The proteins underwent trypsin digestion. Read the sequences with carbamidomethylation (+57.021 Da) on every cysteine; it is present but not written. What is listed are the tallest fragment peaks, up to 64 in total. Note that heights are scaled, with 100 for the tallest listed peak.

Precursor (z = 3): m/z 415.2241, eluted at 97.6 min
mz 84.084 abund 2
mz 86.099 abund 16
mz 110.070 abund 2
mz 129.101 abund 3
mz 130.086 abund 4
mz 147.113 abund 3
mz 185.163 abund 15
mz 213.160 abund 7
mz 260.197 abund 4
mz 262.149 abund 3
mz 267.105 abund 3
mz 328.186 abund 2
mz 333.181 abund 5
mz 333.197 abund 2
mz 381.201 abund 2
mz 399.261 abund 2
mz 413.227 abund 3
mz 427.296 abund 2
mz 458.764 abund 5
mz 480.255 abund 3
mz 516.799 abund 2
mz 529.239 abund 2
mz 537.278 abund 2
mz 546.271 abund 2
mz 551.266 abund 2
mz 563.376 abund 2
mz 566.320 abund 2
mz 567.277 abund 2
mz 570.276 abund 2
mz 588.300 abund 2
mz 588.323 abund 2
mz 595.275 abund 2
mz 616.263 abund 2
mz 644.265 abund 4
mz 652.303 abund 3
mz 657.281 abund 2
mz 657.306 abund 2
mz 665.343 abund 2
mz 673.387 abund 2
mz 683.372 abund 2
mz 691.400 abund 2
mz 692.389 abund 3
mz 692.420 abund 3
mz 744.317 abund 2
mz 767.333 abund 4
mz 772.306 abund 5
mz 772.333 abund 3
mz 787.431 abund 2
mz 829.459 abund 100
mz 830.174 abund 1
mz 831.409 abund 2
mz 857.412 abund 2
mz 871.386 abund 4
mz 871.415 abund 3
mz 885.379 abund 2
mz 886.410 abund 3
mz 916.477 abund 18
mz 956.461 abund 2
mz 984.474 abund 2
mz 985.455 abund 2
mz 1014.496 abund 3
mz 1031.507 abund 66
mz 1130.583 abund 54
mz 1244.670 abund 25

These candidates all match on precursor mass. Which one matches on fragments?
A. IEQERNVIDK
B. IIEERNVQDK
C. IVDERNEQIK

Option: C; peptide: IVDERNEQIK.

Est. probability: 99%
Peak annotations: y1 +K (147.113); y2 +I (260.197); y6 (787.431); y7 +E (916.477); y8 +D (1031.507); y9 +V (1130.583); b2 +IV (213.160); b3 +D (328.186); b8 (984.474); y1-H2O (129.101); y1-NH3 (130.086); y8-NH3 (1014.496); a2 (185.163); int. ERNE (529.239); imm. L/I (86.099)
Probably co-isolated: IHNTEDGFASR (3+, m/z 416.20): y2 (262.149); y4 (480.255); y5 (537.278); y6 (652.303); b7 (767.333)